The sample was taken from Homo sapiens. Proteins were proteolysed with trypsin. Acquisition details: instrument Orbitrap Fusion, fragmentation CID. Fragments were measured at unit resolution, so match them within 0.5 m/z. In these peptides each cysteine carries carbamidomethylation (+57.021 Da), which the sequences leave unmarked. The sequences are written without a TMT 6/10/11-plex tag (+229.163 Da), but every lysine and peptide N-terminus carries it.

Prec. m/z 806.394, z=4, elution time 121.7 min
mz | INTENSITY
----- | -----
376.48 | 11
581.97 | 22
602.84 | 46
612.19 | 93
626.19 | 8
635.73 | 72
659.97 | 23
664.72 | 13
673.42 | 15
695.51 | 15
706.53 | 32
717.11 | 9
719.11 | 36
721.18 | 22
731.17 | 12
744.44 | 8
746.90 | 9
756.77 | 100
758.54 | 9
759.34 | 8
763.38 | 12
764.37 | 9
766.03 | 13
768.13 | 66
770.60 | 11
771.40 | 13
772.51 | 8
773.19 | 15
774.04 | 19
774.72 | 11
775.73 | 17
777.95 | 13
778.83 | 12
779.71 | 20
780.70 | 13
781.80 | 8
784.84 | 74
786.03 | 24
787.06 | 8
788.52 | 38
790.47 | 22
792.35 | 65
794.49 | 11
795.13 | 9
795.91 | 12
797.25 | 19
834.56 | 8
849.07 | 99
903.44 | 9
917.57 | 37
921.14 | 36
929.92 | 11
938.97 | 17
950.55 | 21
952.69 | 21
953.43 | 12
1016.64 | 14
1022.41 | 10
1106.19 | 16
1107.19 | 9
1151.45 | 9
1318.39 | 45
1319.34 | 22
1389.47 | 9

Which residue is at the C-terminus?
It is arginine (R).

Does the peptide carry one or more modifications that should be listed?
No modification to report.

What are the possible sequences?
KSPLYDNCFLHAPDGQPLCTCDR
P(correct): 99%

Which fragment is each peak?
581.97 b6++; 612.19 b11+++; 635.73 b12+++; 659.97 y11++; 695.51 y12++; 706.53 b14+++; 719.11 b8++; 768.13 b16+++; 771.40 b3; 772.51 b3 iso1; 792.35 b9++; 849.07 b10++; 903.44 y7-H2O; 917.57 b11++; 921.14 y7; 953.43 b12++; 1151.45 b16++; 1318.39 y11 or y22++; 1389.47 y12

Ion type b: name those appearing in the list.
b3, b6, b8, b9, b10, b11, b12, b14 and b16.

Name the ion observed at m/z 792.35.
The identity of the m/z 792.35 peak is b9++: the first 9 residues (KSPLYDNCF), charge 2+.